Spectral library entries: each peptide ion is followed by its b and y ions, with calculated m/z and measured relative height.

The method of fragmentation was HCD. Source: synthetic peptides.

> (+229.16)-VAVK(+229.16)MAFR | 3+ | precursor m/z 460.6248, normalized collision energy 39
• 175.119 → 90 y1
• 322.187 → 7 y2
• 329.239 → 28 b1
• 393.224 → 7 y3
• 400.276 → 26 b2
• 428.805 → 100 b4++
• 441.265 → 6 y5++
• 490.799 → 11 y6++
• 494.325 → 80 b5++
• 499.344 → 16 b3
• 524.265 → 12 y4
• 526.318 → 48 y7++
• 529.843 → 88 b6++
• 603.378 → 36 b7++
• 1051.628 → 6 y7

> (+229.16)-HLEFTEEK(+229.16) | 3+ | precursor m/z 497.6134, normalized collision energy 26
• 240.660 → 5 b2++
• 305.182 → 61 b3++
• 317.684 → 4 y3++
• 367.229 → 27 b1
• 368.208 → 13 y4++
• 376.276 → 60 y1
• 378.716 → 57 b4++
• 429.240 → 25 b5++
• 441.742 → 6 y5++
• 480.313 → 20 b2
• 493.761 → 17 b6++
• 505.318 → 100 y2
• 558.282 → 7 b7++
• 609.356 → 80 b3
• 634.361 → 82 y3
• 735.409 → 42 y4
• 756.424 → 36 b4
• 857.472 → 11 b5
• 882.477 → 14 y5
• 986.514 → 4 b6

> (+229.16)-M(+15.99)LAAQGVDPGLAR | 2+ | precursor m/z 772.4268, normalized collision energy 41
• 175.119 → 14 y1
• 246.156 → 2 y2
• 377.206 → 4 b1
• 490.290 → 2 b2
• 513.314 → 100 y5
• 561.327 → 2 b3
• 632.364 → 1 b4
• 1054.564 → 1 y11

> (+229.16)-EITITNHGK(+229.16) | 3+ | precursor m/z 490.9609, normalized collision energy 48
• 285.682 → 13 y3++
• 359.213 → 92 b1
• 376.276 → 19 y1
• 433.297 → 100 y2
• 472.297 → 62 b2
• 570.356 → 11 y3
• 573.345 → 69 b3
• 684.399 → 2 y4
• 686.429 → 10 b4
• 785.447 → 1 y5
• 787.476 → 4 b5
• 901.519 → 2 b6

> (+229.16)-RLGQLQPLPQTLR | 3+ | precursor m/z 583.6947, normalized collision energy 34
• 175.119 → 25 y1
• 193.639 → 3 b1++
• 278.692 → 5 b3++
• 288.203 → 3 y2
• 307.685 → 13 y5++
• 342.721 → 18 b4++
• 386.271 → 3 b1
• 389.251 → 5 y3
• 399.263 → 15 b5++
• 412.753 → 2 y7++
• 463.293 → 100 b6++
• 511.819 → 30 b7++
• 517.309 → 6 y4
• 556.377 → 9 b3
• 568.361 → 33 b8++
• 614.362 → 85 y5
• 616.887 → 2 b9++
• 680.917 → 10 b10++
• 684.435 → 11 b4
• 727.446 → 10 y6
• 731.441 → 5 b11++
• 787.983 → 4 b12++
• 797.519 → 20 b5
• 824.499 → 97 y7
• 925.578 → 20 b6
• 952.557 → 8 y8
• 1065.641 → 4 y9
• 1135.715 → 7 b8
• 1363.806 → 1 y12

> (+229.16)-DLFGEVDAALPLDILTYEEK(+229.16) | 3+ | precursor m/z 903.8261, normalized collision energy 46
• 345.197 → 36 b1
• 376.276 → 36 y1
• 458.281 → 34 b2
• 505.318 → 21 y2
• 605.350 → 46 b3
• 634.361 → 18 y3
• 662.371 → 32 b4
• 791.414 → 100 b5
• 797.424 → 13 y4
• 890.482 → 13 b6
• 898.472 → 12 y5
• 1005.509 → 63 b7
• 1011.556 → 7 y6
• 1076.546 → 28 b8
• 1147.583 → 20 b9
• 1260.667 → 3 b10